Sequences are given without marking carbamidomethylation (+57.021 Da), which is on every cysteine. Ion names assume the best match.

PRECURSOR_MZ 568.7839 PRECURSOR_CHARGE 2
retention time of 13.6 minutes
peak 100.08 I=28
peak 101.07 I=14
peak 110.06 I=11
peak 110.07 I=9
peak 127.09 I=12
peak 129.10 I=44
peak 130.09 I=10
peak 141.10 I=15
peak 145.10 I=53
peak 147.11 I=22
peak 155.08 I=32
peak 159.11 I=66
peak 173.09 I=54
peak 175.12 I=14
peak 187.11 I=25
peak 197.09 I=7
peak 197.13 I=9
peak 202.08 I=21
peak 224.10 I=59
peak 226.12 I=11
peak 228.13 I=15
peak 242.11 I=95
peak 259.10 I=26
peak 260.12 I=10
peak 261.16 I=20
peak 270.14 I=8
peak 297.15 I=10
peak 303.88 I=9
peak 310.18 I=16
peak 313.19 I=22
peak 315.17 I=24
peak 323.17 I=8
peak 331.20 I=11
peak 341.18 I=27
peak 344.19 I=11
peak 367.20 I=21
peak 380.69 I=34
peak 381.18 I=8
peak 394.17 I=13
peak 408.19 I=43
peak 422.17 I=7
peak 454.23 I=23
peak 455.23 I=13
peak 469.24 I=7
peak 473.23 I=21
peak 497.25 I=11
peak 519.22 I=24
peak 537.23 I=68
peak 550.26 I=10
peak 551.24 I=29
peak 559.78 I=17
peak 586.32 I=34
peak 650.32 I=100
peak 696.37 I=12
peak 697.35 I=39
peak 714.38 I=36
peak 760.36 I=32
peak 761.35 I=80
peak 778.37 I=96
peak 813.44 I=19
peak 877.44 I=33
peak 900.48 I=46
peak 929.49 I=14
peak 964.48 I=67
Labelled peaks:
147.11 → y1 +K
261.16 → y2 +N
408.19 → y3 +M[Oxidation]
537.23 → y4 +E
650.32 → y5 +I
778.37 → y6 +Q
877.44 → y7 +V
964.48 → y8 +S
173.09 → b2 +AT
260.12 → b3 +S
129.10 → y1-H2O
130.09 → y1-NH3
344.19 → y3-CH4SO
473.23 → y4-CH4SO
519.22 → y4-H2O
586.32 → y5-CH4SO
714.38 → y6-CH4SO
760.36 → y6-H2O
761.35 → y6-NH3
380.69 → y6-H2O 2+
813.44 → y7-CH4SO
900.48 → y8-CH4SO
155.08 → b2-H2O
242.11 → b3-H2O
341.18 → b4-H2O
469.24 → b5-H2O
145.10 → a2
559.78 → precursor-H2O 2+
159.11 → internal SV-CO
187.11 → internal SV
228.13 → internal VQ
297.15 → internal SVQ-H2O
315.17 → internal SVQ
101.07 → Imm-Q
First choice: ATSVQIEM[Oxidation]NK - near certain
Formula: C46H81N13O18S
Explained intensity: 72%
Cleavages seen: 8 of 9
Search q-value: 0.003
Peptide ends: one end was not made by the enzyme
Stretches of unproven order: A1-T2

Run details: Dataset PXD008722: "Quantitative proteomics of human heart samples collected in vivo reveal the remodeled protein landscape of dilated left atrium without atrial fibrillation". Sample source (organism): Homo sapiens. The sample: material: right atrium biopsy; clinical group: mitral valve regurgitation; fraction: 1. The peptides come from proteins digested with trypsin. Precursors were fragmented using HCD; instrument: Q Exactive.